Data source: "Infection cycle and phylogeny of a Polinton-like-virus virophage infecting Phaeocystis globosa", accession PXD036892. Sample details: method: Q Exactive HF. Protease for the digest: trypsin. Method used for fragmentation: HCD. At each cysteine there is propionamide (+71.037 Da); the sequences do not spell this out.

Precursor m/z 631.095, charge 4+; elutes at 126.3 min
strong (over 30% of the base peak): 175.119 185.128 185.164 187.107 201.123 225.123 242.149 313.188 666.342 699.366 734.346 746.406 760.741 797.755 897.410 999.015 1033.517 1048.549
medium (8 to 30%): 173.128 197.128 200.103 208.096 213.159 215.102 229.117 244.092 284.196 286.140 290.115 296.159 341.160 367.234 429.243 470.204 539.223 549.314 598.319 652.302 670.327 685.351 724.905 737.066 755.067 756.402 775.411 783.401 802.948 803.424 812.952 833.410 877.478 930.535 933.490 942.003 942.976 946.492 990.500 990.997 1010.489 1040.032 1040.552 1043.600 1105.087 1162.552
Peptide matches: {"IQALVNEELK[+14.0157]QYFRPEFLNR": "80%", "IQALVNEELKQYFR[+14.0157]PEFLNR": "10%"}
These differ only in where the modification sits.
Measured neutral mass: 2520.351 Da
Peak assignments (top candidate): {"175.119": "y1", "185.128": "AL internal", "185.164": "LV-CO internal", "200.103": "QA internal", "213.159": "LV internal", "225.123": "b2-NH3", "242.149": "b2", "244.092": "NE internal", "284.196": "ALV internal", "296.159": "b3-NH3", "313.188": "b3", "549.314": "y4", "666.342": "y15+++", "685.351": "y10++", "699.366": "y16+++", "737.066": "y17+++", "756.402": "y11++", "760.741": "y18+++", "775.411": "y6", "803.424": "y19+++", "812.952": "y12++", "877.478": "y13++", "933.490": "y14-NH3++", "942.003": "y14++", "990.500": "y15-NH3++", "990.997": "y15-NH3++ M+1", "999.015": "y15++", "1040.032": "y16-NH3++", "1048.549": "y16++", "1105.087": "y17++"}